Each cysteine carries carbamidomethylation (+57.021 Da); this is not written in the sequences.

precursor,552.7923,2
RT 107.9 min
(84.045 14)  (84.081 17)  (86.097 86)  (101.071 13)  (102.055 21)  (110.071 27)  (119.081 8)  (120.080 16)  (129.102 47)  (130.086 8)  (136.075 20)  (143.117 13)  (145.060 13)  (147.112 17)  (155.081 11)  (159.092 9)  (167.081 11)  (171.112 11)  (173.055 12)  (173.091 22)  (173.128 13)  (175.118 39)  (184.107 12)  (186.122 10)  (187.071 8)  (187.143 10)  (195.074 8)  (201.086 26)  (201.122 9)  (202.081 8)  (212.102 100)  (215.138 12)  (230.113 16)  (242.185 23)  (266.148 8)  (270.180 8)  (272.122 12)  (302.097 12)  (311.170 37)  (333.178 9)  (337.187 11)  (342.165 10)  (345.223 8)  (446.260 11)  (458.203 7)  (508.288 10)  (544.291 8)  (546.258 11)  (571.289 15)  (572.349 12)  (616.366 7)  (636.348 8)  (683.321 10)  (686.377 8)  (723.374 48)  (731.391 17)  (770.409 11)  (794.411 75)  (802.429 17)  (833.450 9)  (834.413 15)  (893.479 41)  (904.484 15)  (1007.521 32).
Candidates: {"PNVASQYGIR": "very high"}
Modified residues: none
Formula: C48H77N15O15
Theoretical neutral mass: 1103.5724 Da
Error: -2.1 ppm
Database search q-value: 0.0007
Cleavage: one end was not made by the enzyme
Stretches of unproven order: G8-I9
Fragment ions: 84.045 imm Q-NH3; 86.097 imm L/I; 101.071 imm Q; 136.075 imm Y; 143.117 int VA-CO; 171.112 int VA; 175.118 y1; 184.107 a2; 195.074 b2-NH3; 212.102 b2; 311.170 b3; 345.223 y3; 508.288 y4; 636.348 y5; 723.374 y6; 794.411 y7; 893.479 y8; 1007.521 y9

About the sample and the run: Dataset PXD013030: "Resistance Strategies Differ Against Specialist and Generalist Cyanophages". Sample details: organism: Synechococcus; treatment: cyanophage infection. The protease here was trypsin. Precursors were fragmented using HCD; instrument: Q Exactive.